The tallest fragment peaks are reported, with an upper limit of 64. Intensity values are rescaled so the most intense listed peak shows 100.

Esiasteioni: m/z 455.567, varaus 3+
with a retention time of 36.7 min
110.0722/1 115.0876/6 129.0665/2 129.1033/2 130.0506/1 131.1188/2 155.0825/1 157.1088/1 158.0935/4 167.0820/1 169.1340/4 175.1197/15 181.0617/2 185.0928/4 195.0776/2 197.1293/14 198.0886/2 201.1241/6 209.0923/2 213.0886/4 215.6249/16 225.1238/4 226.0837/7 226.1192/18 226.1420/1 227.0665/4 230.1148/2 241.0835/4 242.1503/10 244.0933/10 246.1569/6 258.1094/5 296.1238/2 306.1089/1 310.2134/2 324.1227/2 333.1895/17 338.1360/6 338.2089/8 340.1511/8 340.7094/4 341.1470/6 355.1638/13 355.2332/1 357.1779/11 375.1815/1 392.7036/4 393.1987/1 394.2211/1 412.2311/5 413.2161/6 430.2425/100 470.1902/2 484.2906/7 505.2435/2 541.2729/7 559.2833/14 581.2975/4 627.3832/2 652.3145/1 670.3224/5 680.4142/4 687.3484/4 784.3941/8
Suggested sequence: (pyro)-QLLQDPQEPSAR
Assignment confidence: 99%
Formula: C58H93N17O21
Share of listed intensity explained: 79%
Organism: Homo sapiens
Observed mass: 1363.679 Da
Order not shown by the fragments: Q1-L2, Q4-D5
Annotated peaks: y4 430.24, internal PQ 226.12, y3 333.19, y4^2+ 215.62, y1 175.12, a2 197.13, y5 559.28, internal PQE 355.16, internal LQD 357.18, internal QD 244.09, internal LQ 242.15, b3 338.21, y7 784.39, y5-H2O 541.27, internal QDP 341.15, y4-NH3 413.22, y2 246.16, y4-H2O 412.23, y6-NH3 670.32, internal QE 258.11, internal PS 185.09, b5 581.30, y6 687.35, y7^2+ 392.70, internal DP 213.09, b2 225.12, y1-NH3 158.09, a3 310.21, internal QE-CO 230.11, internal DPQE 470.19, y9-H2O^2+ 505.24, internal LLQ 355.23, internal PS-H2O 167.08, y1-H2O 157.11

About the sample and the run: Material from Homo sapiens was analysed. Proteins were subjected to digestion with trypsin. Which fragmentation method? HCD.